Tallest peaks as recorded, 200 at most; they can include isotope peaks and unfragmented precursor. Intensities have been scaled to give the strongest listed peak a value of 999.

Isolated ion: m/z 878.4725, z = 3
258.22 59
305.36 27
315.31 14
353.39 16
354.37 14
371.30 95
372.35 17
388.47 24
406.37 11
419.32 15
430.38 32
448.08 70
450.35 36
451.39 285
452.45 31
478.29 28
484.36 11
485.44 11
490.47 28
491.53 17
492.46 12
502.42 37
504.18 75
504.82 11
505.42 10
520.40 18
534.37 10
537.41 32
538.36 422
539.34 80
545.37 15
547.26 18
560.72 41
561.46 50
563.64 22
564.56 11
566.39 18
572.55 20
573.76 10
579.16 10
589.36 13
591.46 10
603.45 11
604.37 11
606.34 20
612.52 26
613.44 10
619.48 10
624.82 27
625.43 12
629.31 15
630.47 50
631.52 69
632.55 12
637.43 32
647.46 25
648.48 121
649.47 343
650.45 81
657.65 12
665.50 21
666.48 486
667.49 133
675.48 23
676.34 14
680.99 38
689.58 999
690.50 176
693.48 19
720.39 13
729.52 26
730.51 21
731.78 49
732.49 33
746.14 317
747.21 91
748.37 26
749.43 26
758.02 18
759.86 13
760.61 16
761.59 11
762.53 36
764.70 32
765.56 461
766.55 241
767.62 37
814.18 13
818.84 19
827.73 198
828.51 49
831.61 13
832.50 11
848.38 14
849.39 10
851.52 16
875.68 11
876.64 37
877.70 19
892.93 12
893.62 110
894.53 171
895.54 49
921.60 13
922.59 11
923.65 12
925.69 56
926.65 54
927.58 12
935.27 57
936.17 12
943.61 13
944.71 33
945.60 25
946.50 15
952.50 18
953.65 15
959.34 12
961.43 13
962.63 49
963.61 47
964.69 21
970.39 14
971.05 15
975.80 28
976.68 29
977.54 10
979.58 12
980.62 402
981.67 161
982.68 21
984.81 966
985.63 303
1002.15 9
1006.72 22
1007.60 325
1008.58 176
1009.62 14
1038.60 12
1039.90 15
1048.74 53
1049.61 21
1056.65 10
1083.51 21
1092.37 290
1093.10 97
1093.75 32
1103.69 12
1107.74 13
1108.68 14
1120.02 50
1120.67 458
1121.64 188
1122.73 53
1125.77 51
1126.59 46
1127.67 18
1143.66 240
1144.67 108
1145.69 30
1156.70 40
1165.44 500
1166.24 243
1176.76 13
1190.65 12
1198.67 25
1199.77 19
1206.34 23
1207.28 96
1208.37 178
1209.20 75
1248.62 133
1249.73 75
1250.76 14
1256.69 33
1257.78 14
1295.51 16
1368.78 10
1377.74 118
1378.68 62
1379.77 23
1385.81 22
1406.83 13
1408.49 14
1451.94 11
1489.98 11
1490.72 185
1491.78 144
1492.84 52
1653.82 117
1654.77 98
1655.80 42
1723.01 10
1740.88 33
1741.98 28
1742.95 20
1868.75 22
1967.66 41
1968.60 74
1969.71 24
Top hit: [iTRAQ8plex]-NM[Oxidation]AEQIIQEIYSQVQSK[iTRAQ8plex]
ID confidence: 99%
Formula: C100[13C]14H189N29[15N]2O37S
Calculated monoisotopic mass: 2632.3992 Da
Intensity explained: 63%
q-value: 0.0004
Protein: Transketolase (Tkt, P50137)
Location: 265-281
Neutral mass: 2632.396 Da
Order not fixed by the main ion series: N1-A3, E4-Q5
Peak assignments:
ion	m/z
y1	451.39
y1 isotope	452.45
y2 or a2	538.36
b3	637.43
y3-H2O	648.48
y3-NH3	649.47
y3-NH3 isotope	650.45
y3	666.48
y3 isotope	667.49
b9++	689.58
b10++	746.14
y4	765.56
y4 isotope	766.55
b11++	827.73
y5	893.62
b5	894.53
b5 isotope	895.54
y6-H2O	962.63
y6	980.62
y6 isotope	981.67
b14++	984.81
b6	1007.60
b6 isotope	1008.58
b15++	1048.74
b16++	1092.37
b7	1120.67
b7 isotope	1121.64
y7-H2O	1125.77
y7-H2O isotope	1126.59
y7	1143.66
y7 isotope	1144.67
b8	1248.62
b8 isotope	1249.73
y8	1256.69
y8 isotope	1257.78
b9	1377.74
b9 isotope	1378.68
y9	1385.81
b10	1490.72
b10 isotope	1491.78
b11	1653.82
b11 isotope	1654.77
b12	1740.88
b12 isotope	1741.98

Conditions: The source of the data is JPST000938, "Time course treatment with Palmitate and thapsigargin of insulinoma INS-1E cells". Organism of origin: Rattus rattus. Sample conditions: material: INS-1E insulinoma cells; strain: INS-1E. Digest: trypsin. Peptides were fragmented with CID and the spectra were recorded on LTQ Orbitrap Velos. Fragment m/z values are accurate only to about 0.5.